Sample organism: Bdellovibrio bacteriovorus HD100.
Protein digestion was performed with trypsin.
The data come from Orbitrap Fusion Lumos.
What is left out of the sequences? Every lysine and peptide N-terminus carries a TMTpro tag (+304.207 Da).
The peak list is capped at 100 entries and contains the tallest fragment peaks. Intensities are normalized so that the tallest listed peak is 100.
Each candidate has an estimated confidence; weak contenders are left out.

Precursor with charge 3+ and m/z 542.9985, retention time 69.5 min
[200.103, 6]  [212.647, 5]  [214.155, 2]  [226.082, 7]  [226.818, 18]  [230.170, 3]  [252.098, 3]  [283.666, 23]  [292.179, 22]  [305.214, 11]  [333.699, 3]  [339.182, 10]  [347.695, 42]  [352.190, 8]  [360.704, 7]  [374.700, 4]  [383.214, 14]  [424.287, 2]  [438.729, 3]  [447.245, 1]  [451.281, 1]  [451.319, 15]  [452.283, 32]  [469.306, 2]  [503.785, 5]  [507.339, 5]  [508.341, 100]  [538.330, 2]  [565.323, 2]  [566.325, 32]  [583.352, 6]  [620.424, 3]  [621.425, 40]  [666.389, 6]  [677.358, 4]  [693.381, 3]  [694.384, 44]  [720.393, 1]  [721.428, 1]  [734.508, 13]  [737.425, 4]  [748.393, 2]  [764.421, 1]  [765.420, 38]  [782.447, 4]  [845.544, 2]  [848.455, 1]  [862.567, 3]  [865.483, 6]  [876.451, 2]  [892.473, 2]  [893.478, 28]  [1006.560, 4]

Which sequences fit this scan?
FNQAQLLGK
Conf.: 0.99
Runners-up: n/a

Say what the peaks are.
y1 (451.32) | y2 (508.34) | y3 (621.43) | y4 (734.51) | y5 (862.57) | b1 (452.28) | b2 (566.33) | b3 (694.38) | b4 (765.42) | b5 (893.48) | b6 (1006.56) | y5-17 (845.54) | b3-17 (677.36) | b4-17 (748.39) | b5-17 (876.45) | a1 (424.29) | a2 (538.33) | a3 (666.39) | a4 (737.43) | a5 (865.48) | int(QA) (200.10) | tag ion (305.21)

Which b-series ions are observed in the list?
b1, b2, b3, b4, b5 and b6.